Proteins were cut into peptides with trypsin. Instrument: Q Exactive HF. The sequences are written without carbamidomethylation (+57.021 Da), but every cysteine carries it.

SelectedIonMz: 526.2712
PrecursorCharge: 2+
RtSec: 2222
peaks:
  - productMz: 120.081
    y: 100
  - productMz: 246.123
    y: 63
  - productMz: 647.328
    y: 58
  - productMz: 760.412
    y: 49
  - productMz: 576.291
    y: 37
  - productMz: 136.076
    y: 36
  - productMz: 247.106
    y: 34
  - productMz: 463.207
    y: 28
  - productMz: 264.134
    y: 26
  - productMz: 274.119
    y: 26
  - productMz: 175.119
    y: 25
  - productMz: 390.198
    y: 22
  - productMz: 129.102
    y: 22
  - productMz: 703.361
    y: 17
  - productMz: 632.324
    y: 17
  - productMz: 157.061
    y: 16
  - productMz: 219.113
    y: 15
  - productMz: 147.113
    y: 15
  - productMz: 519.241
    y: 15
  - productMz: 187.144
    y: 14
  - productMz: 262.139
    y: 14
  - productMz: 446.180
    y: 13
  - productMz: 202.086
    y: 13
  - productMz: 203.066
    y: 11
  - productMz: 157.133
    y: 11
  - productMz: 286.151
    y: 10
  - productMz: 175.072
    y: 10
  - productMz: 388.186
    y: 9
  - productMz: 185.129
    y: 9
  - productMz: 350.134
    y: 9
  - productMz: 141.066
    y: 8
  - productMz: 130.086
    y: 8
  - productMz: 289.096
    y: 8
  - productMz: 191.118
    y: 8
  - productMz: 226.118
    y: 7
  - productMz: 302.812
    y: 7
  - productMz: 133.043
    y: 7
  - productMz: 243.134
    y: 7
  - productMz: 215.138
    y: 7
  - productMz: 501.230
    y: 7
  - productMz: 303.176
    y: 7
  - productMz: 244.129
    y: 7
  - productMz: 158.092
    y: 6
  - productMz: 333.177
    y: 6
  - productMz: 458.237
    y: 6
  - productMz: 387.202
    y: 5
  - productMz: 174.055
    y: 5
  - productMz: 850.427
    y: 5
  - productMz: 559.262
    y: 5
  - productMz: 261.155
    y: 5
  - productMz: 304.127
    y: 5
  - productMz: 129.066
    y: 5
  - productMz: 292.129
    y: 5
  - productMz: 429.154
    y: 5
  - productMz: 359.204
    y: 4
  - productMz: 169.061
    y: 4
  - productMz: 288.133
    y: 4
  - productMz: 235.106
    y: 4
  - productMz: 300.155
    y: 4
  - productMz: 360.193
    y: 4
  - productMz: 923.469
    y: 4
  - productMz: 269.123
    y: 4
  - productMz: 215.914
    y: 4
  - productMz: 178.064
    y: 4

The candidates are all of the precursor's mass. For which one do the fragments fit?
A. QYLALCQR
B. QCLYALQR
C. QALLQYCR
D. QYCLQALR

The answer is A. How many b and y ions does each candidate match? 8 for A, 4 for B, 2 for C and 4 for D.

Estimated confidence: 99%
What each peak is:
133.043,immonium C(cam)
136.076,immonium Y
158.092,y(1)-NH3
175.119,y(1)
264.134,a(2)
274.119,b(2)-H2O
286.151,y(2)-NH3
292.129,b(2)
303.176,y(2)
387.202,b(3)-H2O
388.186,b(3)-NH3
446.180,y(3)-NH3
458.237,b(4)-H2O
463.207,y(3)
559.262,y(4)-NH3
576.291,y(4)
647.328,y(5)
760.412,y(6)
923.469,y(7)